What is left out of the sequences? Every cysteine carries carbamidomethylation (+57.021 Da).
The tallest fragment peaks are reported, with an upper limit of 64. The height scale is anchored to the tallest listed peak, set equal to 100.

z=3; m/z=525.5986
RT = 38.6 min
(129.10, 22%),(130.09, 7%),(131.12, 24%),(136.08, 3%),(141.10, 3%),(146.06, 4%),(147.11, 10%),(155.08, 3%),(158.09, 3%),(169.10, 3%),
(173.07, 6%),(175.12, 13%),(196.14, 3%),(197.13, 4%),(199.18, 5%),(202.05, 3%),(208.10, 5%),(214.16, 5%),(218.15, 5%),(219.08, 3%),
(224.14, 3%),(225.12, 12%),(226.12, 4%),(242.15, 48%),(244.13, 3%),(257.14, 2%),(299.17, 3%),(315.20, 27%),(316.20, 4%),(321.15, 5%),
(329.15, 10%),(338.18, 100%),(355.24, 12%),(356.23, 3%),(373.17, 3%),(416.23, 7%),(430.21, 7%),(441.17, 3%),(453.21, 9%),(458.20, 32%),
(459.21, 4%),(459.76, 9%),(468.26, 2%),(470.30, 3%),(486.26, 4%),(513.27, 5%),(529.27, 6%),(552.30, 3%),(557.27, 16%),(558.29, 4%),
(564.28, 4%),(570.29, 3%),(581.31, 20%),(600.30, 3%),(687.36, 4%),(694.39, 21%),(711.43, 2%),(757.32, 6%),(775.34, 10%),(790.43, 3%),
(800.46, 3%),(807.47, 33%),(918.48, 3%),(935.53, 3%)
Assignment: RGDEVW[Dioxidation]IEKDPAK 0.90
PTMs: dioxidation on W6
Formula: C68H107N19O24
Calculated mass: 1573.7736 Da
Precursor error: +0.2 ppm
Explained intensity: 28%
Bonds covered: 8 of 12
Order taken from the database: R1-D3, E8-D10
What each peak is: 147.11 (y1) | 218.15 (y2) | 315.20 (y3) | 687.36 (y6) | 800.46 (y7) | 329.15 (b3) | 458.20 (b4) | 557.27 (b5) | 775.34 (b6) | 129.10 (y1-18) | 130.09 (y1-17) | 441.17 (b4-17) | 757.32 (b6-18) | 564.28 (b9-18^2) | 529.27 (a5) | 373.17 (internal EKD) | 486.26 (internal IEKD)

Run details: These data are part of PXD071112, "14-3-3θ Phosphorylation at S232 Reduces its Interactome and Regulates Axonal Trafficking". The sample analysed here came from Mus musculus. Conditions of this sample: material: cerebral cortex; genotype: 14-3-3θ S232A knock-in; sex: male; time: 3 months of age; extract: anti-14-3-3θ immunoprecipitation. Digestion enzyme: trypsin. The mass spectrometer used was LTQ Orbitrap Velos, with HCD as the fragmentation method.